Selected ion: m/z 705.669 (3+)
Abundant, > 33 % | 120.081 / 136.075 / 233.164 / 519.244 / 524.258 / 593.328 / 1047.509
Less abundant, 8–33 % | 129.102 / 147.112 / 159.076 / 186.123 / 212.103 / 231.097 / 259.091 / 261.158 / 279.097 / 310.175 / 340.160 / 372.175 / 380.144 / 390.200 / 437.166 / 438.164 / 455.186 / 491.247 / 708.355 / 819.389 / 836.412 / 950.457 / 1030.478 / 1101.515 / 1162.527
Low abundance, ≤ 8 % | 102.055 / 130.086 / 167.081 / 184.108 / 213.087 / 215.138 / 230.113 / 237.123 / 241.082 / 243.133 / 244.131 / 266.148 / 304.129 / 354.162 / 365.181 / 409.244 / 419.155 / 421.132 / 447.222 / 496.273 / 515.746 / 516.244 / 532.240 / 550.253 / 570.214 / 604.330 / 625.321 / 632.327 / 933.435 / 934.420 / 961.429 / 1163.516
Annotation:
| m/z | ion |
|---|---|
| 147.112 | y1 |
| 310.175 | y2 |
| 409.244 | y3 |
| 496.273 | y4 |
| 593.328 | y5 |
| 708.355 | y6 |
| 836.412 | y7 |
| 950.457 | y8 |
| 1047.509 | y9 |
| 524.258 | y9^2 |
| 1162.527 | y10 |
| 261.158 | b2 |
| 390.200 | b3 |
| 519.244 | b4 |
| 632.327 | b5 |
| 129.102 | y1-18 |
| 130.086 | y1-17 |
| 819.389 | y7-17 |
| 933.435 | y8-17 |
| 1030.478 | y9-17 |
| 515.746 | y9-17^2 |
| 233.164 | a2 |
| 491.247 | a4 |
| 604.330 | a5 |
| 159.076 | internal GT |
| 184.108 | internal PN-28 |
| 212.103 | internal PN |
| 213.087 | internal DP |
| 215.138 | internal IE-28 |
| 231.097 | internal EE-28 |
| 241.082 | internal EE-18 |
| 243.133 | internal IE |
| 259.091 | internal EE |
| 279.097 | internal YD |
| 340.160 | internal PNQ |
| 354.162 | internal IEE-18 |
| 372.175 | internal IEE |
| 380.144 | internal TYD |
| 437.166 | internal GTYD |
| 447.222 | internal PSVY |
| 455.186 | internal DPNQ |
| 102.055 | Imm-E |
| 120.081 | Imm-F |
| 136.075 | Imm-Y |
| 516.244 | y9-17^2 M+1 |
Candidates, best first:
  FIEEIGTYDPNQDPSVYK, high, 99%
PTMs: none
Formula: C96H139N21O33
Calculated mass: 2113.9844 Da
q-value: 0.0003
Protein match: Small ribosomal subunit protein bS16 (rpsP, A0ABX6J5R7)
Protein's organism: Blautia producta
Precursor neutral mass: 2113.985 Da
Order taken from the database: F1-I2, G6-Y8

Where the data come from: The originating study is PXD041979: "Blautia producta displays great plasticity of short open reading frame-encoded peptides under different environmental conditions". Sample: Blautia producta ATCC 27340 = DSM 2950. Sample conditions: strain: DSM 2950; genome: CP039126; material: cells; time: exponential phase; medium: YCFA; extract: low-molecular-weight fraction, basic depletion (ACN/TEAB). The enzyme used for digestion was trypsin. The experiment used HCD for fragmentation.